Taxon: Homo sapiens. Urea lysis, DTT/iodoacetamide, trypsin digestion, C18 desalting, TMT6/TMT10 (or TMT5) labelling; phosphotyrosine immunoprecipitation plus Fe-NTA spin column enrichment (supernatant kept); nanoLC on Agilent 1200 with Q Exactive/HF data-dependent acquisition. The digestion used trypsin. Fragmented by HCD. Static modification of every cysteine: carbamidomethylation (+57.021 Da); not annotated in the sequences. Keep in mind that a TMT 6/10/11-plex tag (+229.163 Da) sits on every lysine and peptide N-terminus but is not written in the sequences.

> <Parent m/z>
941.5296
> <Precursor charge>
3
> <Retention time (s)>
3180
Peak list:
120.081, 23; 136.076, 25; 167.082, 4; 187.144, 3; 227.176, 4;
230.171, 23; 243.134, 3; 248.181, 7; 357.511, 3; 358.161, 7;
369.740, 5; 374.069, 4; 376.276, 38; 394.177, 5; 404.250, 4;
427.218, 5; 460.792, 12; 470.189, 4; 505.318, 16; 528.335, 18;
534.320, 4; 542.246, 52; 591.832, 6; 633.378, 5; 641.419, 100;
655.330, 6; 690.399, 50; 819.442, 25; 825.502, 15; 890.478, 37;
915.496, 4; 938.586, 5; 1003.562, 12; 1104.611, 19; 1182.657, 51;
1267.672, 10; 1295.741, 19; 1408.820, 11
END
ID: QGLLPSLEDLLFYTIAEGQEK - 99%
PTMs: only the fixed ones
Calculated monoisotopic mass: 2821.5519 Da
Mass error: +5.3 ppm
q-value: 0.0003
Source protein: Glutaminase kidney isoform, mitochondrial (GLS, O94925)
Species: Homo sapiens
Peak labels:
immonium F 120.081
immonium Y 136.076
int(LL) 227.176
whole tag 230.171
int(LE) 243.134
int(LED) 358.161
y1 376.276
int(PSLE) 427.218
y2 505.318
b3 528.335
int(PSLED) 542.246
y3 633.378
b4 641.419
int(PSLEDL) 655.330
y4 690.399
y5 819.442
b6 825.502
y6 890.478
b7 938.586
y7 1003.562
y8 1104.611
b9 1182.657
y9 1267.672
b10 1295.741
b11 1408.820